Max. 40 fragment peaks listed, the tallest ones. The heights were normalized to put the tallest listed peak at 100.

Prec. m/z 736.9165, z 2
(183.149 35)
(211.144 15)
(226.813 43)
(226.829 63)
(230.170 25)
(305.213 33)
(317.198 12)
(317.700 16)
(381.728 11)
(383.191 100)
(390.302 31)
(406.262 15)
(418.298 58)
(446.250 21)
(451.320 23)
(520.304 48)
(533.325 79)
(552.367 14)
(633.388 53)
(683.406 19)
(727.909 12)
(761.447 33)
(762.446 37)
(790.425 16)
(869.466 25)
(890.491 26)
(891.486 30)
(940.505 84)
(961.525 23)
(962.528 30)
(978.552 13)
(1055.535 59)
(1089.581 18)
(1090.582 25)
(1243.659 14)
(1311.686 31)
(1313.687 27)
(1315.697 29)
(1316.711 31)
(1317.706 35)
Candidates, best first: {"(+304.21)-IN(+0.98)AGEMTK(+304.21)": "high, 99%"}
Mods: a TMTpro tag on the N-terminus, deamidation on N2 and a TMTpro tag on K8; Theoretical neutral mass: 1471.8202 Da; Precursor error: -1.2 ppm; Bond coverage: 6 of 7; Organism: Bdellovibrio bacteriovorus; Observed mass: 1471.818 Da; Order not shown by the fragments: G4-E5
Fragment annotation:
* 305.213 = tag ion
* 390.302 = a1+
* 418.298 = b1+
* 451.320 = y1+
* 533.325 = b2+
* 552.367 = y2+
* 683.406 = y3+
* 727.909 = p-H2O++
* 790.425 = b5+
* 869.466 = y5+
* 940.505 = y6+
* 1055.535 = y7+

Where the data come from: Cleaved with trypsin. The measurements were made on Orbitrap Fusion Lumos.